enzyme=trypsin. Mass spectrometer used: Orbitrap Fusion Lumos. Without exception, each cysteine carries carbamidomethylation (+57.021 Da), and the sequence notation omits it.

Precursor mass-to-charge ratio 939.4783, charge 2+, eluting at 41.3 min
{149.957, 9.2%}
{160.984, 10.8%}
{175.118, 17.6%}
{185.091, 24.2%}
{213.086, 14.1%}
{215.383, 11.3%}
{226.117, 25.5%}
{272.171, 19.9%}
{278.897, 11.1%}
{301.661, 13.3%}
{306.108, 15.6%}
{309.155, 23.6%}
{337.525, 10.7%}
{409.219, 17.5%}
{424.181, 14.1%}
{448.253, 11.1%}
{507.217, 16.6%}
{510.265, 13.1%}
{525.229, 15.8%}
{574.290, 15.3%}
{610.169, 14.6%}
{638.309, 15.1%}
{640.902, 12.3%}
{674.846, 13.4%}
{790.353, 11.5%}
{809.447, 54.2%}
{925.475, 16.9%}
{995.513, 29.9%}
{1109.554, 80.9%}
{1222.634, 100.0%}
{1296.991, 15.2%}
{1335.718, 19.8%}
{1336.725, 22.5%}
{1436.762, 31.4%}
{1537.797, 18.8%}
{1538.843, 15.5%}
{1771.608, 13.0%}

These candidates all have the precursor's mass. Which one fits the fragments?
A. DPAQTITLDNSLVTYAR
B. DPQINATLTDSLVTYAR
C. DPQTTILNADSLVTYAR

C
Tally of matched b and y ions: 5 for A, 6 for B and 10 for C.

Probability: 0.99
Ion assignments: 1222.63 -> y11+, 1109.55 -> y10+, 809.45 -> y7+, 1436.76 -> y13+, 995.51 -> y9+, 226.12 -> int PQ, 185.09 -> a2+, 1336.73 -> y12+ M+1, 1335.72 -> y12+, 175.12 -> y1+, 409.22 -> y3+, 525.23 -> b5-H2O+, 638.31 -> b6-H2O+, 424.18 -> b4-H2O+, 213.09 -> b2+, 510.27 -> y4+